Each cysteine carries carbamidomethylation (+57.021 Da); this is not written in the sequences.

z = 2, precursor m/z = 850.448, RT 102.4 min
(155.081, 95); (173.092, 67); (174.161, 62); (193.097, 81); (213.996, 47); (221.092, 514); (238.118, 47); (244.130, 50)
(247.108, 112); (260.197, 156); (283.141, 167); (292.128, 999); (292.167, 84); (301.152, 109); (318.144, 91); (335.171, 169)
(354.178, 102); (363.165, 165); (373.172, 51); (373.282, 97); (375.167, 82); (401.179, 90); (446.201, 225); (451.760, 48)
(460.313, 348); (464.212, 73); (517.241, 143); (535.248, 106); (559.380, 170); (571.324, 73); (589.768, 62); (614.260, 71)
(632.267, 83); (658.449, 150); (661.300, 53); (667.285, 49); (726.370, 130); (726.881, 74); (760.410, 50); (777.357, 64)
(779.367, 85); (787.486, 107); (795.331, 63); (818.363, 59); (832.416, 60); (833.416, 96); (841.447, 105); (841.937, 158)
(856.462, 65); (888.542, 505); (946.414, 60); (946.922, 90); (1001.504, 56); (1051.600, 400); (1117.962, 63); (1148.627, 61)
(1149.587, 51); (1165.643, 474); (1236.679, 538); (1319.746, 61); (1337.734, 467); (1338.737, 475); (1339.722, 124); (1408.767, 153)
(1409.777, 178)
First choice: YGAATANYTEVVSLLK 0.99
Molecular formula: C77H122N18O25
Calculated mass: 1698.8829 Da
Cleavages seen: 13 of 15
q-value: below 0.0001
Order not fixed by the main ion series: Y1-G2, L15-K16
Fragment annotation: {"155.081": "int(AT-18)", "173.092": "int(AT)", "193.097": "a2", "221.092": "b2", "244.130": "int(AAT)", "260.197": "y2", "292.128": "b3", "301.152": "int(GAAT)", "335.171": "a4", "363.165": "b4", "373.282": "y3", "446.201": "b5-18", "460.313": "y4", "464.212": "b5", "517.241": "b6-18", "535.248": "b6", "559.380": "y5", "632.267": "b7-17", "658.449": "y6", "787.486": "y7", "795.331": "b8-17", "841.447": "precursor-18^2+", "841.937": "precursor-17^2+", "888.542": "y8", "1051.600": "y9", "1148.627": "y10-17", "1165.643": "y10", "1236.679": "y11", "1337.734": "y12", "1338.737": "y12 isotope", "1408.767": "y13", "1409.777": "y13 isotope"}

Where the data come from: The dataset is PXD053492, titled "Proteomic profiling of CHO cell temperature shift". organism=Cricetulus griseus. Conditions of this sample: strain: CHO-K1 (monoclonal antibody producing); material: cells; medium: SFM-II; treatment: temperature shift to 31 °C. Cleavage enzyme: trypsin. Instrument: Orbitrap Eclipse; fragmentation: HCD.